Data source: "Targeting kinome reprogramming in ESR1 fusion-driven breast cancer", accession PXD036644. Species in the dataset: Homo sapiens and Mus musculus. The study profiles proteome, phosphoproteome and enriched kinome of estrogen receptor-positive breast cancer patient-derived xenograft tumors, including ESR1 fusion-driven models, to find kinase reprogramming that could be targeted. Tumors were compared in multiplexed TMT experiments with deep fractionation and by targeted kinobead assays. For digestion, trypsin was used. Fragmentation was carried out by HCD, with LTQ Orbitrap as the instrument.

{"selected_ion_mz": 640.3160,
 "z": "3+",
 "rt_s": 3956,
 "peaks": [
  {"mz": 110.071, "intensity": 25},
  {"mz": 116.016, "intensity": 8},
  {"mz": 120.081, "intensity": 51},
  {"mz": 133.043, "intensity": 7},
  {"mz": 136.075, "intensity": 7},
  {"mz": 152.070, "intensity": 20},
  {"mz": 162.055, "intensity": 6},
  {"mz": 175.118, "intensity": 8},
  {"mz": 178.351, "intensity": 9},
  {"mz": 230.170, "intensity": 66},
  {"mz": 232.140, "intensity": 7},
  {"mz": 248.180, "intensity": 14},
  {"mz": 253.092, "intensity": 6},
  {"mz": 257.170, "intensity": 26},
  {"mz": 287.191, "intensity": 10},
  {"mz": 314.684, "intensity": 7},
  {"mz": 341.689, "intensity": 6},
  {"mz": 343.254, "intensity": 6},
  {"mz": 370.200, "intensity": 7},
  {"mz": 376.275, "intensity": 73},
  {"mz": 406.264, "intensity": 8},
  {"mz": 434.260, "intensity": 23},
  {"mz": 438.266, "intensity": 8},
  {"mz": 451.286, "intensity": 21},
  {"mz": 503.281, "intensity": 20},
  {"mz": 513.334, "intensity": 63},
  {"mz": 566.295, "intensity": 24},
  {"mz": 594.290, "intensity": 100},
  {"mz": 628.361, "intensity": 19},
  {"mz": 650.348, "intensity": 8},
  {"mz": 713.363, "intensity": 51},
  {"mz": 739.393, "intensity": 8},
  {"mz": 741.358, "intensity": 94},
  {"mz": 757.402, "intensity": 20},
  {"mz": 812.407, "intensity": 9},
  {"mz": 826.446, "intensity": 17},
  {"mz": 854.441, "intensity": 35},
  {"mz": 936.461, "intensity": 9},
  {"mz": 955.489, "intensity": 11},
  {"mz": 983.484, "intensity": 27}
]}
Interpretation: no confident match
Measured neutral mass: 1917.926 Da